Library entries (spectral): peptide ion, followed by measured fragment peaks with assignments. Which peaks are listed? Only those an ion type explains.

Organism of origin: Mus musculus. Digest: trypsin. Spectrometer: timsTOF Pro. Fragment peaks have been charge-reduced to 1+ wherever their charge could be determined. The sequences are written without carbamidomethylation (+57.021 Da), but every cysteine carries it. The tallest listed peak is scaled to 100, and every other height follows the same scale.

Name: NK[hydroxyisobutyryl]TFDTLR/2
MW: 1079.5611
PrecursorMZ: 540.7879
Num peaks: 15
288.1979 2 y2
301.1910 1 a2
329.1823 17 b2
389.2532 4 y3
412.2197 3 b3-H2O
474.7607 2 y7-H2O 2+
504.2762 3 y4
531.7869 9 precursor-H2O 2+
560.2699 3 b4-NH3
651.3463 22 y5
735.3622 3 y6-NH3
752.3942 92 y6
776.3563 2 b6-NH3
966.5308 8 y7
1080.5659 100 precursor
Confidence: 90%

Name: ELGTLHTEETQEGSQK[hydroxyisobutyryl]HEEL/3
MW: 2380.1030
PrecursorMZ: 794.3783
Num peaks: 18
527.2408 2 y4
713.3290 1 b13 2+
741.3862 1 y5
756.8510 1 b14 2+
820.8774 1 b15 2+
918.9352 1 b16-H2O 2+
1013.4899 4 y8
1125.5116 3 b19 2+
1222.5829 2 b11-NH3
1239.5815 2 b11
1350.6086 3 b12-H2O
1368.6265 9 b12
1867.8401 1 y15
2138.9863 3 y18
2232.0042 2 b19-H2O
2250.0039 3 b19
2252.0432 2 y19
2381.1238 100 precursor
Confidence: 90%